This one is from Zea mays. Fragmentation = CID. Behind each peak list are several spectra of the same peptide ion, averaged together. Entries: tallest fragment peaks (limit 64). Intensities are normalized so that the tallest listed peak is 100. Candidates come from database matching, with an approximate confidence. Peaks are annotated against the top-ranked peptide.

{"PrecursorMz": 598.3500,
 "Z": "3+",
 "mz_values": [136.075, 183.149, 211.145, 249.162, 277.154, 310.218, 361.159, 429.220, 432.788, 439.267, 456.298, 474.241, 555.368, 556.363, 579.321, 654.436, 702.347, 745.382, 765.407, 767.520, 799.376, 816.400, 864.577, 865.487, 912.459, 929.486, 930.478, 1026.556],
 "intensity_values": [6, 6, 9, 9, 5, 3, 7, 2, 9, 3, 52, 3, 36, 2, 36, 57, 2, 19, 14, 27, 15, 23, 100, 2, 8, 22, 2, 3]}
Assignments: 183.149 -> int LP-28; 211.145 -> int LP; 310.218 -> int PLV; 361.159 -> b3; 432.788 -> y8(2+); 439.267 -> y4-17; 456.298 -> y4; 474.241 -> b4; 555.368 -> y5; 556.363 -> y5 iso1; 654.436 -> y6; 702.347 -> b6; 767.520 -> y7; 799.376 -> b7-17; 816.400 -> b7; 864.577 -> y8; 865.487 -> b8-64; 912.459 -> b8-17; 929.486 -> b8; 930.478 -> b8 iso1
Putative peptide: VNM[Oxidation]ILDNLPLVVPLAR
Estimated confidence: 99%
PTMs: oxidation on M3
Theoretical neutral mass: 1792.0281 Da
Matched intensity: 80%
Residues whose order the peaks leave open: V1-M3, L5-D6, P13-R16